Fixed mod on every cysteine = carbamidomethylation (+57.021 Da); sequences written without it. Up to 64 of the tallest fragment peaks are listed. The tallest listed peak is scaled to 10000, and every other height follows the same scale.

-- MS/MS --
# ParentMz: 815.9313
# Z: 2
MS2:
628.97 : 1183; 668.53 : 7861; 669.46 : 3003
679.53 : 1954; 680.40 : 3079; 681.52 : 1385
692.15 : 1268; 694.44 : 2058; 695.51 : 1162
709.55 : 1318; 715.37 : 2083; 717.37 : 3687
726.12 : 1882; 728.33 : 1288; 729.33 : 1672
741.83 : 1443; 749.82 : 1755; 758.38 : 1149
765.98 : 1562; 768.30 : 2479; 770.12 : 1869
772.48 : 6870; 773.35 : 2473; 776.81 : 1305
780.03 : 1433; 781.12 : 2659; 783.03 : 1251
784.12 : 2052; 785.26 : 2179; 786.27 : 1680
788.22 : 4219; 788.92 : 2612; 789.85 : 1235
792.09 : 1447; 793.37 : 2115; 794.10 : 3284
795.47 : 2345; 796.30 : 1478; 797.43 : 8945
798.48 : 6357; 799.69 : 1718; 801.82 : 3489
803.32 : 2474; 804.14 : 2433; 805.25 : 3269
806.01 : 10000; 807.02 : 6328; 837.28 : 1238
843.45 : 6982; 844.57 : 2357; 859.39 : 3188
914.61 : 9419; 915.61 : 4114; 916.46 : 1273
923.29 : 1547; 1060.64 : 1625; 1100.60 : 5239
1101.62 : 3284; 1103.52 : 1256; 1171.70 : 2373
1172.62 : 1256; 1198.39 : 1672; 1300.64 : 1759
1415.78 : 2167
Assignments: 715.37 is y7 | 772.48 is y8 +G | 843.45 is y9 +A | 914.61 is y10 +A | 1100.60 is y11 +W | 1171.70 is y12 +A | 1300.64 is y13 +E | 1415.78 is y14 +D | 717.37 is b6 | 788.22 is b7 +A | 859.39 is b8 +A | 773.35 is y8 13C | 844.57 is y9 13C | 915.61 is y10 13C | 1101.62 is y11 13C | 1172.62 is y12 13C
Suggested sequence: SKDEAWAAGGSGILLR
Est. probability: 99%
Formula: C71H115N21O23
Error: +0.4 ppm
Matched intensity: 34%
Cleavages seen: 8 of 15
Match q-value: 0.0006
From protein: Photosystem II stability/assembly factor (KP509_10G037400, A0A8T2U0Z2)
Residues: 348-363
Observed mass: 1629.848 Da
Stretches of unproven order: S1-K2, G10-R16

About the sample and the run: Biological source: Ceratopteris richardii. Sample details: run type: fraction series; material: frond extract; extract: native extract, size exclusion chromatography. Protease for the digest: trypsin. The experiment used Orbitrap Fusion as its mass spectrometer. Fragment tolerance: 0.5 m/z.